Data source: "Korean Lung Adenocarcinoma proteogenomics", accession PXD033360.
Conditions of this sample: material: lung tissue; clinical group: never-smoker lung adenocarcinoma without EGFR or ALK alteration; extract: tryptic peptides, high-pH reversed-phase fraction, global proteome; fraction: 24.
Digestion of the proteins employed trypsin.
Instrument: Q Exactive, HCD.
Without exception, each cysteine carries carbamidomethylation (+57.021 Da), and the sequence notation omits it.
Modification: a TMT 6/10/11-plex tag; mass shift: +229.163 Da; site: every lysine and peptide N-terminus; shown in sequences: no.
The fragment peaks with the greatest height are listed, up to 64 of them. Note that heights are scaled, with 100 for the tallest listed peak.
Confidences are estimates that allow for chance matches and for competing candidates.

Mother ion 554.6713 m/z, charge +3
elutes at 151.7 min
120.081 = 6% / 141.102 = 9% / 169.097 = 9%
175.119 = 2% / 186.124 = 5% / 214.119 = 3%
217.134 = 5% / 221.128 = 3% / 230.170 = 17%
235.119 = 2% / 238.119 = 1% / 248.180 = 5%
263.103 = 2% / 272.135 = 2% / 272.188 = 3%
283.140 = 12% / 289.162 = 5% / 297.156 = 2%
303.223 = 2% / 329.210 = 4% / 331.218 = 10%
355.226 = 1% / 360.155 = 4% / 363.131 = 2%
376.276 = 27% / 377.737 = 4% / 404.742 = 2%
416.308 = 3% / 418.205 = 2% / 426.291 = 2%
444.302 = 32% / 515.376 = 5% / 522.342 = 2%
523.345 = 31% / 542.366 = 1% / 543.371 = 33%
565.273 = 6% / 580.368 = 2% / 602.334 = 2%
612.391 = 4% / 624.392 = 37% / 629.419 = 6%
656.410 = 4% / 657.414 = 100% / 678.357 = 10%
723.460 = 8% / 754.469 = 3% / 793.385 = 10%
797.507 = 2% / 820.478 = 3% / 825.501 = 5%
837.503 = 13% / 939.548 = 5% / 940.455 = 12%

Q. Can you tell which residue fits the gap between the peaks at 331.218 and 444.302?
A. The spacing comes out at 113.084. That corresponds to leucine or isoleucine (L/I), residue mass 113.084.

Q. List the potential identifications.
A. TLVNPANVTFK
Estimated probability: 0.99
Alternative assignments: none

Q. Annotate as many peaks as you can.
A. 376.28 is y1, 523.35 is y2, 624.39 is y3, 723.46 is y4, 837.50 is y5, 331.22 is b1, 444.30 is b2, 543.37 is b3, 657.41 is b4, 754.47 is b5, 825.50 is b6, 939.55 is b7, 820.48 is y5-NH3, 426.29 is b2-H2O, 303.22 is a1, 416.31 is a2, 515.38 is a3, 629.42 is a4, 797.51 is a6, 141.10 is internal-PA-CO, 169.10 is internal-PA, 186.12 is internal-VN-CO, 214.12 is internal-VN, 283.14 is internal-NPA, 120.08 is Imm-F, 230.17 is whole tag